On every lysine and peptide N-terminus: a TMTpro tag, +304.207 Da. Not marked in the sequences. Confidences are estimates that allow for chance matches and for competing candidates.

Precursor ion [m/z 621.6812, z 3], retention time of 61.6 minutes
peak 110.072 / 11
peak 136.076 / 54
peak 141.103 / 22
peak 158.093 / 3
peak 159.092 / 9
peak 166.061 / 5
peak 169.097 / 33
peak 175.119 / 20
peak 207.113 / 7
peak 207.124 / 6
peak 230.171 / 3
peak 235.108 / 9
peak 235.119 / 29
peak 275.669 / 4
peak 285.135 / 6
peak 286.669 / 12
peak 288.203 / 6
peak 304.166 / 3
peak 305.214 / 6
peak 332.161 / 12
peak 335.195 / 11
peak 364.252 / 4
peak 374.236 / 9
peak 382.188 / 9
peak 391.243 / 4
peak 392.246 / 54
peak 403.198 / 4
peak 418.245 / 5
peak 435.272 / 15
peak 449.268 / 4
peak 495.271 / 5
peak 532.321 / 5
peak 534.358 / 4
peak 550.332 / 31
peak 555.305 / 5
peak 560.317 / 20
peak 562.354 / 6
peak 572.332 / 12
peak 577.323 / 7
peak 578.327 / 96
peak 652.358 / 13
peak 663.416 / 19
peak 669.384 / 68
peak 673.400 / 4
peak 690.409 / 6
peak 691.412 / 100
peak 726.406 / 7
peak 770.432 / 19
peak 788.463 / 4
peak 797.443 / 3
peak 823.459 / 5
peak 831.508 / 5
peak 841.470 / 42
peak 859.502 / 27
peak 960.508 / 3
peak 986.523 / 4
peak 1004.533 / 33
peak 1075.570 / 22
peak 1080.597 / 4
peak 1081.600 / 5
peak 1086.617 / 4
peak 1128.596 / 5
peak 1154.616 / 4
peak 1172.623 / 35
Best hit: SWLPAYATPHFIR (prob. 99%)
Modifications: only the fixed ones; Precursor error: +2.9 ppm; Share of listed intensity explained: 91%; Cleavages seen: 12 of 12; Species: Mus musculus; Measured neutral mass: 1862.022 Da
Fragment assignments: imm(H) = 110.072; imm(Y) = 136.076; int(PA-CO) = 141.103; y1-NH3 = 158.093; imm(W) = 159.092; int(PA) = 169.097; y1 = 175.119; int(AY-CO) = 207.113; int(PH-CO) = 207.124; int(AY) = 235.108; int(PH) = 235.119; int(HF) = 285.135; y4++ = 286.669; y2 = 288.203; whole tag = 305.214; int(PAY) = 332.161; y5++ = 335.195; a1 = 364.252; int(PHF) = 382.188; b1 = 392.246; int(PAYA) = 403.198; y3-NH3 = 418.245; y3 = 435.272; int(PHFI) = 495.271; a2 = 550.332; y4-NH3 = 555.305; b2-H2O = 560.317; y4 = 572.332; b2 = 578.327; y5-NH3 = 652.358; a3 = 663.416; y5 = 669.384; b3-H2O = 673.400; b3 = 691.412; y6 = 770.432; b4 = 788.463; y7-H2O = 823.459; a5 = 831.508; y7 = 841.470; b5 = 859.502; y8-H2O = 986.523; y8 = 1004.533; y9 = 1075.570; y10-H2O = 1154.616; y10 = 1172.623

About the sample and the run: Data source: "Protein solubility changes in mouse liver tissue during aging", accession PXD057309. The analysed material came from Mus musculus. The study examines how protein solubility changes in mouse liver with age, profiling soluble and insoluble (insolubilome) protein fractions. Liver tissue fractions from mice of different ages were TMT 18-plex labelled, pooled and fractionated, so each run holds all conditions. Recorded for this sample: run type: fraction series; material: liver; fraction: 15. Proteins were subjected to digestion with trypsin. MS instrument: Orbitrap Exploris 480 | fragmentation: HCD.